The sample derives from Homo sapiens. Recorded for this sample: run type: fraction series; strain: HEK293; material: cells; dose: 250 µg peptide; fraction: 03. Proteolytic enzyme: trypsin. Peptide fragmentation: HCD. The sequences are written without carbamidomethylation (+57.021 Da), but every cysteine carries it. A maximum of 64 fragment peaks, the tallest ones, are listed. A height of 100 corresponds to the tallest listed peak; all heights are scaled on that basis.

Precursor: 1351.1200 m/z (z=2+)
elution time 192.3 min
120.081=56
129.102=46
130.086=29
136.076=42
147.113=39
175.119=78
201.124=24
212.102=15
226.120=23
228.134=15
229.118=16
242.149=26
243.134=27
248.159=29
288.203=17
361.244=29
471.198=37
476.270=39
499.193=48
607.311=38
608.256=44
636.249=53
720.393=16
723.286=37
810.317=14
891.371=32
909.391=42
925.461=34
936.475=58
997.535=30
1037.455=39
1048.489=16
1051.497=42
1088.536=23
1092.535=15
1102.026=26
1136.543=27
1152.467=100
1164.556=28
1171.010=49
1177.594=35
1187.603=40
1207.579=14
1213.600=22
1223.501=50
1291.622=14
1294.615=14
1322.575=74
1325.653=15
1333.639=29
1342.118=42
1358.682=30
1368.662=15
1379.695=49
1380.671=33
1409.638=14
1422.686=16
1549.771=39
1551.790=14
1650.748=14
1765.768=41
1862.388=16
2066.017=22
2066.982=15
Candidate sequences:
  (pyro)-QYSHHSSVQDAVSQLDSELMDITK 0.99
PTMs: cyclisation to pyroglutamate on the N-terminus | Monoisotopic mass: 2700.2337 Da | Intensity explained: 66% | Cleavages seen: 17 of 23 | Residues the ladder does not order: Q1-H4, S13-L15, S17-E18
Interpreted peaks:
ion	m/z
y1-H2O	129.102
y1-NH3	130.086
imm Y	136.076
y1	147.113
int. LD-CO	201.124
int. VQ	228.134
int. LD	229.118
int. QL	242.149
int. EL	243.134
y2	248.159
y3	361.244
a4	471.198
y4	476.270
b4	499.193
y5	607.311
a5	608.256
b5	636.249
y6	720.393
b6	723.286
b7	810.317
b8-H2O	891.371
b8	909.391
y8	936.475
b9	1037.455
y9	1051.497
y20++	1102.026
b10	1152.467
b21++	1171.010
b11	1223.501
b12	1322.575
prec-H2O++	1342.118
y12	1379.695
y14	1549.771
b15	1650.748
b16	1765.768
y19	2066.017